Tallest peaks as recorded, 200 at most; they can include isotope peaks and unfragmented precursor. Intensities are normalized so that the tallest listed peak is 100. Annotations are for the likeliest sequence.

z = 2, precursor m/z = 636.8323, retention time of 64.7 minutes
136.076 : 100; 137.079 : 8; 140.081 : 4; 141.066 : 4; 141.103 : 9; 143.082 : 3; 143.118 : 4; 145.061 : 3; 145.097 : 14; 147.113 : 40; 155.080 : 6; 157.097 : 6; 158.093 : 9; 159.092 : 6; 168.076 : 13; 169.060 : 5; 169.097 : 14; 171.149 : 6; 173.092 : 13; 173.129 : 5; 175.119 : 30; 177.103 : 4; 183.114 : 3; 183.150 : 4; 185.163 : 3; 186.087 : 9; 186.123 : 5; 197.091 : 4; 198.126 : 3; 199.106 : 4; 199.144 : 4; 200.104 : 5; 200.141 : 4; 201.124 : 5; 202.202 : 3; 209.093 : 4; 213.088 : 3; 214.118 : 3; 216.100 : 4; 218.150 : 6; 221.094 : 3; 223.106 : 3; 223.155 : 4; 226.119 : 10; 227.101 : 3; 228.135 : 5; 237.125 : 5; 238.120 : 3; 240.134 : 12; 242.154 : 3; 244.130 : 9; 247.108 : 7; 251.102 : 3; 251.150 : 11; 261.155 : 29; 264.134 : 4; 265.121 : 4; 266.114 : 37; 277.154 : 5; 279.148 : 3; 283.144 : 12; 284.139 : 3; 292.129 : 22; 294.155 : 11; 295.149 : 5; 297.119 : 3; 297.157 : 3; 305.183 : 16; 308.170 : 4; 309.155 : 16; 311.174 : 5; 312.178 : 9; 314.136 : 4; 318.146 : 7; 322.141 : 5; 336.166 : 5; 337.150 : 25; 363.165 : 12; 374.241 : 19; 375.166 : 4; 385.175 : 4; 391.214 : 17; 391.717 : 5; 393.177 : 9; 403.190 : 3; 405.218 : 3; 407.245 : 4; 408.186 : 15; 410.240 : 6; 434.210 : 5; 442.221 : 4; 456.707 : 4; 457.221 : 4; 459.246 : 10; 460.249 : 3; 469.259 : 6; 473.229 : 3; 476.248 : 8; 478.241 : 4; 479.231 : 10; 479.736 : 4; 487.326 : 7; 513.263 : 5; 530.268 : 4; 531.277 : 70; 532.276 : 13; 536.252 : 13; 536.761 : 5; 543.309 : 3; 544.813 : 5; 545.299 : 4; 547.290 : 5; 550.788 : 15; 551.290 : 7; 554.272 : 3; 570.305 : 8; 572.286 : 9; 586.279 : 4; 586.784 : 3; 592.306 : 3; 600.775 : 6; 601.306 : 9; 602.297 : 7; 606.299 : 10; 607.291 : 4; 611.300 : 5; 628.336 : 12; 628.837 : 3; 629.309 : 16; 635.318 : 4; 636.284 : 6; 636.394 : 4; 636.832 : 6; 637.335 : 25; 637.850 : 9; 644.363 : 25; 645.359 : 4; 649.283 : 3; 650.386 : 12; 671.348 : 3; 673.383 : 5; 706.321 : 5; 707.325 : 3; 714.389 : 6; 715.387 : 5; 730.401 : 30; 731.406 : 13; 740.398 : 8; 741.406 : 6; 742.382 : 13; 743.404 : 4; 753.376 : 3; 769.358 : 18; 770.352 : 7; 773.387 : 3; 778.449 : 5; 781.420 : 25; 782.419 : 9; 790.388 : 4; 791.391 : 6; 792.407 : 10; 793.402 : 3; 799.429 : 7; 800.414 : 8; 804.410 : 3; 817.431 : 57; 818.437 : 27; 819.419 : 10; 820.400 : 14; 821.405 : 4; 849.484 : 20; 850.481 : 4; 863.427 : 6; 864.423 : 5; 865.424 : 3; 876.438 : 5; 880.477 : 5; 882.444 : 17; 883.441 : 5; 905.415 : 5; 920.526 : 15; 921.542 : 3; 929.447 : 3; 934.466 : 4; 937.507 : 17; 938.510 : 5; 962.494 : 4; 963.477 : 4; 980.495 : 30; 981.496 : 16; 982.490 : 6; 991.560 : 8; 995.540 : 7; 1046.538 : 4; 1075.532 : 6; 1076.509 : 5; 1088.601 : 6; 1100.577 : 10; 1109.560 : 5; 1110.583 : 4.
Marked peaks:
y1+ 147.113
y2+ 218.150
y3+ 305.183
y5+ 531.277
y6+ 644.363
y7+ 781.420
y7++ 391.214
y8+ 880.477
y9+ 937.507
y9++ 469.259
y10+ 1100.577
y10++ 550.788
y11++ 601.306
b2+ 173.092
b4+ 393.177
b6+ 629.309
b7+ 742.382
y2-H2O+ 200.141
y2-NH3+ 201.124
y5-H2O+ 513.263
y11-H2O++ 592.306
b2-H2O+ 155.080
b3-H2O+ 318.146
b4-H2O+ 375.166
b6-H2O+ 611.300
a2+ 145.097
a7+ 714.389
p++ 636.832
GVH internal 294.155
PES internal 314.136
TYG internal 322.141
PESA internal 385.175
YGVH internal 457.221
immonium Y 136.076
immonium Y isotope 137.079
y7++ isotope 391.717
y5+ isotope 532.276
y10++ isotope 551.290
a7+ isotope 715.387
y7+ isotope 782.419
y9+ isotope 938.510
Proposed sequence: ATYGVHLPESAK
Confidence in the match: 99%
Modified residues: none; Explained intensity: 31%; Cleavages seen: 10 of 11; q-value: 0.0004; From protein: Glutathione S-transferase (gst, Q1LS12); Protein's organism: Cupriavidus metallidurans; Observed mass: 1271.650 Da; Order not shown by the fragments: P8-E9

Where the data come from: The sample was prepared from Cupriavidus metallidurans CH34. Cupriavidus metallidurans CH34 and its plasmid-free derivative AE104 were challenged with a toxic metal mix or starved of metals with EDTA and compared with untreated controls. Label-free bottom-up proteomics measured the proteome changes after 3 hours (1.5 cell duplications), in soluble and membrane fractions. Recorded for this sample: medium: Tris-buffered mineral salt medium with sodium gluconate. The enzyme used for digestion was trypsin. The fragmentation method was HCD, and the measurements were made on Orbitrap Exploris 480.